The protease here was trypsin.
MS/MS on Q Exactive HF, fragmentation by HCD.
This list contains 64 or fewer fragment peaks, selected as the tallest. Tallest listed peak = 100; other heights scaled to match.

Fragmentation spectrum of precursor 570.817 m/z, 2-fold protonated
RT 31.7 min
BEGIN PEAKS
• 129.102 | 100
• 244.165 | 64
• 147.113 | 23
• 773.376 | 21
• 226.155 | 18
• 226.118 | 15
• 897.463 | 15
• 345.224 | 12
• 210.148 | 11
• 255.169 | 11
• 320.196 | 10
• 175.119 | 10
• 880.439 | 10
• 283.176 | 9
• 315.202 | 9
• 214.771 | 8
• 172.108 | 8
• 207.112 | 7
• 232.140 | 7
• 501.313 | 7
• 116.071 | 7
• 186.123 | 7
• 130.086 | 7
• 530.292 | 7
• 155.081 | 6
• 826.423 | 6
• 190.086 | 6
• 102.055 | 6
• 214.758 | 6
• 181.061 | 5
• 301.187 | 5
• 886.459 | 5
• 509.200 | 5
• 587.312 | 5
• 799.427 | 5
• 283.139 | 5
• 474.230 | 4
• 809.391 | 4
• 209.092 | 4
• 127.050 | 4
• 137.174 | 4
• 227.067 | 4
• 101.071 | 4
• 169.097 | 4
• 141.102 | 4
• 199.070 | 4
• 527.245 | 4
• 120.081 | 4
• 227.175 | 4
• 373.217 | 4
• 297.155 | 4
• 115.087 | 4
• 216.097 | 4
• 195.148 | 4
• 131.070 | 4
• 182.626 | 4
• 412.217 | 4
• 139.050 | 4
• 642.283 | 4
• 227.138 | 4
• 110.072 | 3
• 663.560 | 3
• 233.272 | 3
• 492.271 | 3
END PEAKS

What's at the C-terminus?
Lysine, written K.

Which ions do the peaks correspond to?
102.055  E immonium
129.102  y1-H2O+
130.086  y1-NH3+
147.113  y1+
169.097  b2-NH3+
186.123  b2+
226.155  y2-H2O+
227.138  y2-NH3+
244.165  y2+
283.176  b3+
315.202  y3+
412.217  b4+
826.423  b8+
880.439  b9-NH3+
897.463  b9+

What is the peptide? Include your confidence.
KGPEVDISAPK
Estimated probability: 99%
Next best: none

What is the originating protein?
AHNAK nucleoprotein (Ahnak, E9Q616), residues 3058 to 3068.

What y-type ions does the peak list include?
y1, y2 and y3.

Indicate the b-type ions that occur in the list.
b2, b3, b4, b8 and b9.